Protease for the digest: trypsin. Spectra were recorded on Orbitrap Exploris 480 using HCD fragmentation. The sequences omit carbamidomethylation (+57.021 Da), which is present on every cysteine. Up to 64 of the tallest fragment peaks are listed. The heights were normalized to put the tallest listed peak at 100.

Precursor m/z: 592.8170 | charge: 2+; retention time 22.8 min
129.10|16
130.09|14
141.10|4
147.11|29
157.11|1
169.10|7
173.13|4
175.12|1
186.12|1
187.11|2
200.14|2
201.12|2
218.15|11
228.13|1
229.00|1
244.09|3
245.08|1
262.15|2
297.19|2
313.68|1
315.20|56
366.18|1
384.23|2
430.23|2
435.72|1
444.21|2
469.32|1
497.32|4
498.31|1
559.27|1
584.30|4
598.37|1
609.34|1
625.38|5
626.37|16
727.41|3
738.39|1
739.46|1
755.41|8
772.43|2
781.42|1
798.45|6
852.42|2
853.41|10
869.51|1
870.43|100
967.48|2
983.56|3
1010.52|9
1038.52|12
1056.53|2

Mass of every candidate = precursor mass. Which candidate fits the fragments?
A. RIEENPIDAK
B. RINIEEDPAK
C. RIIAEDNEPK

B = RINIEEDPAK. The number of matched b and y ions is 4 for A, 14 for B and 2 for C.

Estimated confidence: 0.99
Peak annotations: 129.10 y1-H2O+, 130.09 y1-NH3+, 141.10 internal-PA-CO, 147.11 y1+, 169.10 internal-PA, 200.14 y2-H2O+, 201.12 y2-NH3+, 218.15 y2+, 228.13 internal-IN, 245.08 internal-ED, 297.19 y3-H2O+, 313.68 b5++, 315.20 y3+, 384.23 b3+, 430.23 y4+, 435.72 b7++, 469.32 a4+, 497.32 b4+, 559.27 y5+, 584.30 prec-NH3++, 598.37 a5+, 609.34 b5-NH3+, 626.37 b5+, 727.41 a6+, 738.39 b6-NH3+, 755.41 b6+, 852.42 b7-H2O+, 853.41 b7-NH3+, 870.43 b7+, 967.48 b8+, 1010.52 y9-H2O+, 1038.52 b9+